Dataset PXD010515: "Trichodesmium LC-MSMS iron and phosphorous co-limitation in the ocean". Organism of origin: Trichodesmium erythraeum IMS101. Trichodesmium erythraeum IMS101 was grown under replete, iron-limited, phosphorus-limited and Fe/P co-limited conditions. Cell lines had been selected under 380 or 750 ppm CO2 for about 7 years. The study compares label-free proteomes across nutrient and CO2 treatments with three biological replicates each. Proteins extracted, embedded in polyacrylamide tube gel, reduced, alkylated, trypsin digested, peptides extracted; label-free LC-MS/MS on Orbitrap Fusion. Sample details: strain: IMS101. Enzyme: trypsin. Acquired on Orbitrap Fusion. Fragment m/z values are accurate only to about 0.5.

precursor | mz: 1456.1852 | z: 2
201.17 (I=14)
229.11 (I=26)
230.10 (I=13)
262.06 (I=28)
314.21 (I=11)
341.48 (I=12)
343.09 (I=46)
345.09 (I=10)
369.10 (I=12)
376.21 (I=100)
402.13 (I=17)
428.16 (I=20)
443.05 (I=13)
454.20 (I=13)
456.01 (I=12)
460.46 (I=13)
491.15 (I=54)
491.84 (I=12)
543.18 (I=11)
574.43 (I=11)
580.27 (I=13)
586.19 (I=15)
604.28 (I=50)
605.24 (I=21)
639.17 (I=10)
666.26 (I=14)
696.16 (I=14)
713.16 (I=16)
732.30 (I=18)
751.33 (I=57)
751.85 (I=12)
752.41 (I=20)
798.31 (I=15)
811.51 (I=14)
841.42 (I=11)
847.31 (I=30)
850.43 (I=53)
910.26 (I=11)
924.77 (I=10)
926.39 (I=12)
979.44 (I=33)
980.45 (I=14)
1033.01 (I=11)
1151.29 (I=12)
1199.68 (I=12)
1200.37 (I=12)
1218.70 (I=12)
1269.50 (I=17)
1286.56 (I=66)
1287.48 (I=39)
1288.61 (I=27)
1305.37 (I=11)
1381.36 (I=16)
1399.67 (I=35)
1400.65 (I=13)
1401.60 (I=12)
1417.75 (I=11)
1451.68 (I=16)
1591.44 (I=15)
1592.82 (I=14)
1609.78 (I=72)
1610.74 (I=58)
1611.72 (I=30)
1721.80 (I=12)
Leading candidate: DLNIN(+0.98)GTQDSNEPIISGYEVFLDSNR - more likely than not; else DLNINGTQDSN(+0.98)EPIISGYEVFLDSNR - less likely; else DLNINGTQ(+0.98)DSNEPIISGYEVFLDSNR - less likely
These differ only in where the modification sits.
Protein match: Cna B-type (Tery_3498, Q10YT6)
Precursor neutral mass: 2910.356 Da
Fragment annotation (top candidate): a2 201.17 | b2 229.11 | b3 343.09 | y3 376.21 | a4 428.16 | y4 491.15 | a5 543.18 | y5-18 586.19 | y5 604.28 | y5 M+1 605.24 | y6 751.33 | y7 850.43 | y8 979.44 | y8 M+1 980.45 | y10 1199.68 | y11-17 1269.50 | y11 1286.56 | y11 M+1 1287.48 | y12 1399.67 | y12 M+1 1400.65 | y14-17 1592.82 | y14 1609.78 | y14 M+1 1610.74 | y15-17 1721.80